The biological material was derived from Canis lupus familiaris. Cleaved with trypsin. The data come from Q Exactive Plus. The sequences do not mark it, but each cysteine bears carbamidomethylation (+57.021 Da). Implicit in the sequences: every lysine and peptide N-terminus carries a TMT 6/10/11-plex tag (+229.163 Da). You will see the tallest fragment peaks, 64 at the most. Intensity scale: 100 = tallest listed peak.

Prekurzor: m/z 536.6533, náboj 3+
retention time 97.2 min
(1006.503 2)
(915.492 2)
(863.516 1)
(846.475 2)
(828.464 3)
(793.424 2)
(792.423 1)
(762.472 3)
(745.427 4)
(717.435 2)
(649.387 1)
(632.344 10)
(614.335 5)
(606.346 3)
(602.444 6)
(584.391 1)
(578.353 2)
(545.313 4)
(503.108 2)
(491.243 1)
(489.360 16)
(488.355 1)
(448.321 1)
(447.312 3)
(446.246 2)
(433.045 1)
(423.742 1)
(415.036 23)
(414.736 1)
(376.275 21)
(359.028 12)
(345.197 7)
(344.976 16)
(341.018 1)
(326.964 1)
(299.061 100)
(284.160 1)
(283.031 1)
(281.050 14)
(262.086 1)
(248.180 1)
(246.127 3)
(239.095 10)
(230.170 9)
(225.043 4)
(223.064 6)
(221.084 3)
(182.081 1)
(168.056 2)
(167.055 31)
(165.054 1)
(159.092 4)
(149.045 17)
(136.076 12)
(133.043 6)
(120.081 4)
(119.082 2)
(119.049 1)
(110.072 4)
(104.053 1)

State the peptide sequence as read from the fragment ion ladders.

With a charge of 3+, the precursor at m/z 536.6533 amounts to 1606.938 Da as a neutral molecule.

y series, C-terminal residue first, counted from water plus a proton (19.018):
y1 376.275: +357.257 = K(+229.16)
y2 489.360: +113.085 = L/I
y3 602.444: +113.084 = L/I
y4 762.472: +160.028 = C(+57.02)
y5 863.516: +101.044 = T
Going from the last y ion to the whole peptide (MH+): 744.43 = an open gap

b ladder (N-terminus first), start = proton (1.007):
b1 345.197: +344.190 = a mass that would fit D, after taking off the terminal +229.16
b2 446.246: +101.049 = T
b3 545.313: +99.067 = V
b4 632.344: +87.031 = S
b5 745.427: +113.083 = L/I
b6 846.475: +101.048 = T
b7 1006.503: +160.028 = C(+57.02)
Last b -> MH+ - H2O (whole peptide): 583.43 = an open gap

From these steps alone: (344.190 Da)TVSLTCLLK. I and L are not distinguished.

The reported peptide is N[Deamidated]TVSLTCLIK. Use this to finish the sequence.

The gap of 344.190 is [TMT6plex]-N[Deamidated], calculated 344.190.
Calculated mass 1606.937 Da; observed 1606.938 Da.

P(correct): 0.99
Fragment matches:
376.28	y1
489.36	y2
602.44	y3
762.47	y4
863.52	y5
345.20	b1
446.25	b2
545.31	b3
632.34	b4
745.43	b5
846.48	b6
1006.50	b7
614.34	b4-H2O
828.46	b6-H2O
717.44	a5
133.04	imm. C(cam)
230.17	intact tag